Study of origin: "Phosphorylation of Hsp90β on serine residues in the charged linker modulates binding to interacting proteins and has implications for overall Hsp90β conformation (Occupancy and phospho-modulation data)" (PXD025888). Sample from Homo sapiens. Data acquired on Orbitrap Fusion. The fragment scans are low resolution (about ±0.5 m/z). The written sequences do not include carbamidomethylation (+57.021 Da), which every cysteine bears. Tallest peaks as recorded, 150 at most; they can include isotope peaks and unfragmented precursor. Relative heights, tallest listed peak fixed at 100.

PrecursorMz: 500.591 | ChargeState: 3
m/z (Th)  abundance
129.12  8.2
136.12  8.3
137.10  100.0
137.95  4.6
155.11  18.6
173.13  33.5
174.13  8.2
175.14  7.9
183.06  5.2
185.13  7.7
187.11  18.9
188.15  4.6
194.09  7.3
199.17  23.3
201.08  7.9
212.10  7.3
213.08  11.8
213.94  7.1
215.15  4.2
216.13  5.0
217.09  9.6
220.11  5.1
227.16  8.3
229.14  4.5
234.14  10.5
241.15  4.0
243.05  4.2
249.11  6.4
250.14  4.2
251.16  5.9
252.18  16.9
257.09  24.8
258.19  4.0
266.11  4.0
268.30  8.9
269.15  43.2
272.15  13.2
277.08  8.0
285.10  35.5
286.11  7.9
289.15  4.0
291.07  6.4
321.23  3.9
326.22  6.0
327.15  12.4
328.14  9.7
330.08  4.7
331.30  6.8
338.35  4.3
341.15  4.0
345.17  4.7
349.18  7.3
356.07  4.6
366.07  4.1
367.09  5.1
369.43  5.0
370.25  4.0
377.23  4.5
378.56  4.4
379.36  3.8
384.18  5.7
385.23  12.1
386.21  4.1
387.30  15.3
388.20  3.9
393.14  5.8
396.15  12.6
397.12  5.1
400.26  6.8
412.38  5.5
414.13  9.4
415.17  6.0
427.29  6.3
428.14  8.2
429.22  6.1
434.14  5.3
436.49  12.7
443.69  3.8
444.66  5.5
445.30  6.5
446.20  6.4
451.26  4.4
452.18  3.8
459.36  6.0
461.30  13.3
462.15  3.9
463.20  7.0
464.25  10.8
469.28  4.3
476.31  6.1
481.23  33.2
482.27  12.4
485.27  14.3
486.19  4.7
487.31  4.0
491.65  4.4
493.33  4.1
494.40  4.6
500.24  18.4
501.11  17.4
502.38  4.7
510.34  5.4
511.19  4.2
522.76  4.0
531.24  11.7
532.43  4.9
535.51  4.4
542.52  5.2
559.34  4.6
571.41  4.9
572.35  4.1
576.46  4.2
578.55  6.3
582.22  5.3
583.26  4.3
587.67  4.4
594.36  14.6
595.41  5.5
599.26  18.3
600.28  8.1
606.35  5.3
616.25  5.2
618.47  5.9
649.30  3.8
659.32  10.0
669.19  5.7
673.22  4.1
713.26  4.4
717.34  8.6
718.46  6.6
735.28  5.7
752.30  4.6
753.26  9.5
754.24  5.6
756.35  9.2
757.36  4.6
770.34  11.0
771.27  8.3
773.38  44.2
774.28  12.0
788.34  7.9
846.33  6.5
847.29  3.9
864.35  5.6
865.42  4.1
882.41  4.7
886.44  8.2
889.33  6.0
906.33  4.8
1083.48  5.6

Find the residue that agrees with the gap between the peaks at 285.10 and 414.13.
The peaks are 129.03 apart, matching glutamate (E) with residue mass 129.04.

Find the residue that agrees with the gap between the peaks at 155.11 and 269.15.
The observed gap, 114.04, agrees with the residue mass of asparagine (N), 114.04.

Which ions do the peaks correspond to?
y1	155.11
y2	269.15
y3	384.18
y4	481.23
y5	594.36
b2	285.10
b3	414.13
b4	485.27
b5	599.26
b6	713.26
b7	770.34
b8	906.33
y1-H2O	137.10
y4-NH3	464.25
b3-H2O	396.15
a2	257.09
y4 iso1	482.27
b4 iso1	486.19
y5 iso1	595.41
b5 iso1	600.28

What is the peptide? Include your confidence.
HFEANNGK(+8)LPDNK(+8) - confident

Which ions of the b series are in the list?
b2, b3, b4, b5, b6, b7 and b8.

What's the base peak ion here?
m/z 137.10 corresponds to y1-H2O, i.e. the last residue (K), charge 1+ after loss of water.

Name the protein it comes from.
Leucine--tRNA ligase, cytoplasmic (LARS1, Q9P2J5), residues 958 to 970.

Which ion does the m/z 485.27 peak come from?
Peak at m/z 485.27, assigned b4: the first 4 residues (HFEA), charge 1+.